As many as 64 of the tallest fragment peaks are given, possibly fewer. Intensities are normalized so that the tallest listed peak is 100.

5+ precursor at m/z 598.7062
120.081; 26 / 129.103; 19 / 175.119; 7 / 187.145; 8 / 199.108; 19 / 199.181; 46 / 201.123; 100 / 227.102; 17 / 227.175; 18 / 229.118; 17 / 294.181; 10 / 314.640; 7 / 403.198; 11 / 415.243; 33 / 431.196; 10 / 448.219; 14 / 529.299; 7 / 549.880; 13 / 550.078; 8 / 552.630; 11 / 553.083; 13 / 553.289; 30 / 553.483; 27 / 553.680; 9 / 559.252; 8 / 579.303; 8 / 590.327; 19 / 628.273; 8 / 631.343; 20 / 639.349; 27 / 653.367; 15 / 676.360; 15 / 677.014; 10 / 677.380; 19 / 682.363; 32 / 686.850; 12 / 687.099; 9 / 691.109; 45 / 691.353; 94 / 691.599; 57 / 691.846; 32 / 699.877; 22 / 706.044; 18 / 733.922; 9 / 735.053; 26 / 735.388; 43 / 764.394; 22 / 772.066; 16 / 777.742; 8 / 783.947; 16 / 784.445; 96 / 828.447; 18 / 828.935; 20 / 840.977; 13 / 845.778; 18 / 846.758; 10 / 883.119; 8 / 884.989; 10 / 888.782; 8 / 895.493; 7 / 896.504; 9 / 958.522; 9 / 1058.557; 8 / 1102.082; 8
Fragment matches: 175.119 is y1 +R | 415.243 is y6^2 | 529.299 is y8^2 +LD | 631.343 is y10^2 +GF | 699.877 is y11^2 +H | 764.394 is y12^2 +E | 828.447 is y13^2 +K | 552.630 is y13^3 | 884.989 is y14^2 +L | 590.327 is y14^3 | 958.522 is y15^2 +F | 639.349 is y15^3 | 682.363 is y16^3 +E | 1058.557 is y17^2 +A | 706.044 is y17^3 | 1102.082 is y18^2 +S | 735.053 is y18^3 | 777.742 is y19^3 +Q | 845.778 is y21^3 +GF | 888.782 is y22^3 +E | 553.083 is y23^5 +P | 229.118 is b2 +DL | 691.353 is y11-NH3^2 | 201.123 is a2 | 199.108 is int(PE-CO) | 227.102 is int(PE) | 431.196 is int(PEGF) | 559.252 is int(PEGFQ) | 120.081 is immonium F | 553.289 is y23^5 iso1 | 735.388 is y18^3 iso1
Sequences that fit:
1. DLPEGFQSAEFLKEHGFLDFITHRR | 0.99
Modified residues: none
Molecular formula: C137H201N37O39
Monoisotopic mass: 2988.4882 Da
Precursor error: +2.1 ppm
Backbone bonds with an ion: 16 of 24
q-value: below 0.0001
Protein match: Acetyl-coenzyme A carboxylase carboxyl transferase subunit beta (accD, F0RB84)
Taxon: Cellulophaga lytica
Precursor neutral mass: 2988.495 Da

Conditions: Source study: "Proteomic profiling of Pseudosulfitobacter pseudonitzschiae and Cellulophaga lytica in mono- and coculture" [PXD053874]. Organisms in this study: Cellulophaga lytica and Pseudosulfitobacter pseudonitzschiae. Conditions of this sample: material: cells from agar colonies; medium: RMAR agar (1.2% agar). The digest was prepared with trypsin. Fragment spectra were generated by HCD and measured on Orbitrap Exploris 480.